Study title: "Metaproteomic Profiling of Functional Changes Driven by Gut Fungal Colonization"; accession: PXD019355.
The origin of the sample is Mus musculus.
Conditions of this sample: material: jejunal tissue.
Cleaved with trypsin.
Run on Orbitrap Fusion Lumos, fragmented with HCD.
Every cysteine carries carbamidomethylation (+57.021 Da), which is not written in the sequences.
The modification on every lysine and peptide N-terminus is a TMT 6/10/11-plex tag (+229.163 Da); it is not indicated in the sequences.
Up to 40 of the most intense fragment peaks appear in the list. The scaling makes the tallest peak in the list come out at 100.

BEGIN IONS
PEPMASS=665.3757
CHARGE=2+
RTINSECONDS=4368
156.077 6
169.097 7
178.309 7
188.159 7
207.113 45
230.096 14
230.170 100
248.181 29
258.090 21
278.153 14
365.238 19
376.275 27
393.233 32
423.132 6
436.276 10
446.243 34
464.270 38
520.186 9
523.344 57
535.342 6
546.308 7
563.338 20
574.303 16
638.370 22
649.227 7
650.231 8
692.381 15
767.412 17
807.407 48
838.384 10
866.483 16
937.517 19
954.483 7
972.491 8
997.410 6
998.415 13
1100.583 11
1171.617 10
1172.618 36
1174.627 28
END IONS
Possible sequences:
#1 YAVEDFK (confidence 99%)
Modifications: only the fixed ones | Calculated monoisotopic mass: 1328.7382 Da | Cleavages seen: 6 of 6 | From protein: Amino acid transporter heavy chain SLC3A1 (Slc3a1, Q91WV7) | Protein positions: 174-180 | Neutral mass: 1328.737 Da
What each peak is: y1 +K (376.275) | y2 +F (523.344) | y3 +D (638.370) | y4 +E (767.412) | y5 +V (866.483) | y6 +A (937.517) | b1 +Y (393.233) | b2 +A (464.270) | b3 +V (563.338) | b4 +E (692.381) | b5 +D (807.407) | b6 +F (954.483) | a1 (365.238) | a2 (436.276) | a3 (535.342) | intact tag (230.170)